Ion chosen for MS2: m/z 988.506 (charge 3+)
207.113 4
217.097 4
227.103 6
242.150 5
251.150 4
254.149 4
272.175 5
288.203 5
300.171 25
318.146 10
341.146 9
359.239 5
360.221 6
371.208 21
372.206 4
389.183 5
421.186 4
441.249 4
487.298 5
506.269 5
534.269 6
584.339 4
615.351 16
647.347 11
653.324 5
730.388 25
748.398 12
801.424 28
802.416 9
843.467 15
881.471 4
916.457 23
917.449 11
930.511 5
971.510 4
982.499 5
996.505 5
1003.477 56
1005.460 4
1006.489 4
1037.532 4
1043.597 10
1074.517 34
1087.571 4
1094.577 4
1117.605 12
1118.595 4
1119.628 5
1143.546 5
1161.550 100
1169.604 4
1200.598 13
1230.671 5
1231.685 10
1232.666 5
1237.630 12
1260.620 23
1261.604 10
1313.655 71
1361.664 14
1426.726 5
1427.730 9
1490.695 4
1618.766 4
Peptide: LWAYLTIQ(deam)QLLEQTVSASDADQQALR as its M+1 isotope
Confidence: 45%
Also possible: LWAYLTIQQLLEQ(deam)TVSASDADQQALR as its M+1 isotope (20%); LWAYLTIQQ(deam)LLEQ(deam)TVSASDADQQALR (10%); LWAYLTIQ(deam)QLLEQ(deam)TVSASDADQQALR (10%)
Species: Homo sapiens
Measured neutral mass: 2962.496 Da (M+1 peak)
Ions assigned (best match):
mz,ion
288.203,y2
359.239,y3
487.298,y4
615.351,y5
730.388,y6
801.424,y7
916.457,y8
1003.477,y9
1074.517,y10
1161.550,y11
1260.620,y12
1361.664,y13
1618.766,y15
300.171,b2
371.208,b3
534.269,b4
647.347,b5
748.398,b6
1118.595,b9
1231.685,b10
1143.546,y11-H2O
843.467,b7-H2O
272.175,a2
982.499,precursor-NH3³⁺
242.150,internal QL
421.186,internal WAY

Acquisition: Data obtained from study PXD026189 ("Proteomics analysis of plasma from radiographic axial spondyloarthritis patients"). Organism: Homo sapiens. Sample conditions: material: depleted plasma; treatment: adalimumab; clinical group: axial spondyloarthritis, non-responder. Protease used: trypsin. Instrument used: Q Exactive HF.